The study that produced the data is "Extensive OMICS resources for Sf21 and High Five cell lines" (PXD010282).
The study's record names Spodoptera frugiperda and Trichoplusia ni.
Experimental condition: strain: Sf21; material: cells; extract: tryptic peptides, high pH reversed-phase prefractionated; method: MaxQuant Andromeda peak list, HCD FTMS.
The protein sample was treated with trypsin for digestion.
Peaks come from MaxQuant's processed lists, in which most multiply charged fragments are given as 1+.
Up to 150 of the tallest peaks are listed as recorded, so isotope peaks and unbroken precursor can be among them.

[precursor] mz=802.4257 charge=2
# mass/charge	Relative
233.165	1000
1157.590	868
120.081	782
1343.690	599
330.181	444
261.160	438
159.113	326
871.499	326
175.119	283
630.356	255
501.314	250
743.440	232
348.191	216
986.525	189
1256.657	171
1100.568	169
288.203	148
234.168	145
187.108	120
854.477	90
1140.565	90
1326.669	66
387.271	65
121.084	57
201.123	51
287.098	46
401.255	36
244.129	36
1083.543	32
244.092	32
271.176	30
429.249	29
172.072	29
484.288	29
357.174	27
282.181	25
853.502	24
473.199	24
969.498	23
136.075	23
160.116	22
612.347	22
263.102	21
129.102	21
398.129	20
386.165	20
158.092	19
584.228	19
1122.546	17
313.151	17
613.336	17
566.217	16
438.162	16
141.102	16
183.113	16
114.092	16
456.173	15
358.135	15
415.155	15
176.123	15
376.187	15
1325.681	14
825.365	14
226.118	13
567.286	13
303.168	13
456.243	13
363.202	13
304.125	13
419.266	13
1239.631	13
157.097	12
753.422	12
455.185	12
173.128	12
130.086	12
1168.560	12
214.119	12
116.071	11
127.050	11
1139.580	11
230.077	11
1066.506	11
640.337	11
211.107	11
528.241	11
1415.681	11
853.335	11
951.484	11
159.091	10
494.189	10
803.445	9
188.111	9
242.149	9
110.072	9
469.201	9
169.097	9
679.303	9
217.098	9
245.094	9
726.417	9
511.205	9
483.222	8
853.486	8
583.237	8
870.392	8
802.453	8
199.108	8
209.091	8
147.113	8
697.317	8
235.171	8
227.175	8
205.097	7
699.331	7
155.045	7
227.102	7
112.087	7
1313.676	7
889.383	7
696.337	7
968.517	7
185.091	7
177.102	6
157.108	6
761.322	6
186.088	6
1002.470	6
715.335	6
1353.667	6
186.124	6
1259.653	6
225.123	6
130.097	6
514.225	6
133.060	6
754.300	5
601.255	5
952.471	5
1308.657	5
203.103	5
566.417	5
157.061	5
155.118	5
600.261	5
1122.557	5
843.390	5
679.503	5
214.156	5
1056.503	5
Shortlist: {"FISVGNDQLENVIR": "99%"}
Modified residues: none; Chemical formula: C70H114N20O23; Precursor mass error: +0.2 ppm; Matched intensity: 90%; Observed mass: 1602.837 Da; Order not fixed by the main ion series: F1-I2
Labelled peaks: 175.119 [y1 +R] | 288.203 [y2 +I] | 387.271 [y3 +V] | 501.314 [y4 +N] | 630.356 [y5 +E] | 743.440 [y6 +L] | 871.499 [y7 +Q] | 986.525 [y8 +D] | 1100.568 [y9 +N] | 1157.590 [y10 +G] | 1256.657 [y11 +V] | 1343.690 [y12 +S] | 261.160 [b2 +FI] | 348.191 [b3 +S] | 157.108 [y1-H2O] | 158.092 [y1-NH3] | 271.176 [y2-NH3] | 484.288 [y4-NH3] | 612.347 [y5-H2O] | 613.336 [y5-NH3] | 726.417 [y6-NH3] | 853.486 [y7-H2O] | 854.477 [y7-NH3] | 968.517 [y8-H2O] | 969.498 [y8-NH3] | 1083.543 [y9-NH3] | 1139.580 [y10-H2O] | 1140.565 [y10-NH3] | 1239.631 [y11-NH3] | 1325.681 [y12-H2O] | 1326.669 [y12-NH3] | 330.181 [b3-H2O] | 429.249 [b4-H2O] | 715.335 [b7-H2O] | 233.165 [a2] | 129.102 [internal VG-CO] | 157.097 [internal VG] | 159.113 [internal SV-CO] | 169.097 [internal SV-H2O] | 172.072 [internal GN] | 173.128 [internal IS-CO] | 183.113 [internal IS-H2O] | 186.124 [internal NV-CO] | 187.108 [internal SV] | 201.123 [internal IS] | 214.119 [internal NV] | 214.156 [internal QL-CO] | 226.118 [internal SVG-H2O] | 230.077 [internal ND] | 242.149 [internal QL] | 244.092 [internal DQ] | 244.129 [internal SVG] | 287.098 [internal GND] | 357.174 [internal DQL] | 358.135 [internal NDQ] | 386.165 [internal VGND] | 415.155 [internal GNDQ] | 456.243 [internal LENV] | 112.087 [immonium R-NH3] | 120.081 [immonium F] | 121.084 [immonium F iso1] | 160.116 [internal SV-CO iso1] | 176.123 [y1 iso1] | 188.111 [internal SV iso1] | 234.168 [a2 iso1] | 235.171 [a2 iso2] | 245.094 [internal DQ iso1]